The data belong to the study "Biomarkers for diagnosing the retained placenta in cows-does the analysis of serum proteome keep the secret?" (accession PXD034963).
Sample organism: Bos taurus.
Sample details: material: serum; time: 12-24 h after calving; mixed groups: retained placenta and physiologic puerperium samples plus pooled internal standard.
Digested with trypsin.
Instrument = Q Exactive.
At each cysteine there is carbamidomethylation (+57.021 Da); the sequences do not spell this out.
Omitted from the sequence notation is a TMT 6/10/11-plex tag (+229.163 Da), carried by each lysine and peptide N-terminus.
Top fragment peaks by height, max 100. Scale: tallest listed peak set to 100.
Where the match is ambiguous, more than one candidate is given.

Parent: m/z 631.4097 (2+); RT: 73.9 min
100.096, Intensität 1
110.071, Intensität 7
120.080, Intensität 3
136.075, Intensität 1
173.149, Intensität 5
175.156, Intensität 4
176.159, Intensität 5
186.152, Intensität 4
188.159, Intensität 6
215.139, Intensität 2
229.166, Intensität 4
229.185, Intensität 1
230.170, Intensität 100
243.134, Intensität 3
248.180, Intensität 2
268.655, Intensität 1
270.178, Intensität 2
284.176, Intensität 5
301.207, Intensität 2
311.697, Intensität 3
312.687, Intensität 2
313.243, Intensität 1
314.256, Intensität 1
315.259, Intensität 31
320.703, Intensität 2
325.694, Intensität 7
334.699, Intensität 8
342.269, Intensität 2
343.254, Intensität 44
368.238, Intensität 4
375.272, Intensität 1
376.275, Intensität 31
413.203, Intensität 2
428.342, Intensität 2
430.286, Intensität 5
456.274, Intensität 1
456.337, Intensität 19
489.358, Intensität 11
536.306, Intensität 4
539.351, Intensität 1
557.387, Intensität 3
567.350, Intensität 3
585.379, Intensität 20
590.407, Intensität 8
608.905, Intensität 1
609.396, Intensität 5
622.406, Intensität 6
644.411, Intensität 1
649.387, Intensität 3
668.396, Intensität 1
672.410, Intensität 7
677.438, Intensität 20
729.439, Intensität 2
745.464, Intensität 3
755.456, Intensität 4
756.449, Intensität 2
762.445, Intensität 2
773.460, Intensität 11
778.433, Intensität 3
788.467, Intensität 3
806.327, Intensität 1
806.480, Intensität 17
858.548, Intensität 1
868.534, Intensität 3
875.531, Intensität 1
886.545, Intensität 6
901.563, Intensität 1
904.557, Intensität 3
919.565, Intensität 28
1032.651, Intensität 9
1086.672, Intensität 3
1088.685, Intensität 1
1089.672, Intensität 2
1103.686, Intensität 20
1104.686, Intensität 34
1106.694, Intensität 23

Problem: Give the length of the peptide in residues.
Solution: The peptide has 7 residues.

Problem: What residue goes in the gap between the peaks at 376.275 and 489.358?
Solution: The observed gap, 113.083, agrees with the residue mass of leucine or isoleucine (L/I), 113.084.

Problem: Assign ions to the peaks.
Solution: 376.275 (y1 +K), 489.358 (y2 +L), 590.407 (y3 +T), 677.438 (y4 +S), 806.480 (y5 +E), 919.565 (y6 +L), 343.254 (b1 +I), 456.337 (b2 +L), 585.379 (b3 +E), 672.410 (b4 +S), 773.460 (b5 +T), 886.545 (b6 +L), 788.467 (y5-H2O), 868.534 (b6-H2O), 315.259 (a1), 428.342 (a2), 557.387 (a3), 745.464 (a5), 858.548 (a6), 622.406 (precursor-H2O++), 215.139 (int(TL)), 243.134 (int(LE)), 230.170 (cleaved tag)

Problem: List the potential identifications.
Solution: ILESTLK (near certain, 99%)

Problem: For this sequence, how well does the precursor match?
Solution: Compared with the calculated m/z (631.4102), the error amounts to -0.8 ppm.

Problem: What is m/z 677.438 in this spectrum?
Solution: For m/z 677.438, the assignment is y4: the last 4 residues (STLK), charge 1+.

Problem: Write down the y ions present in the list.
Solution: y1, y2, y3, y4, y5 and y6.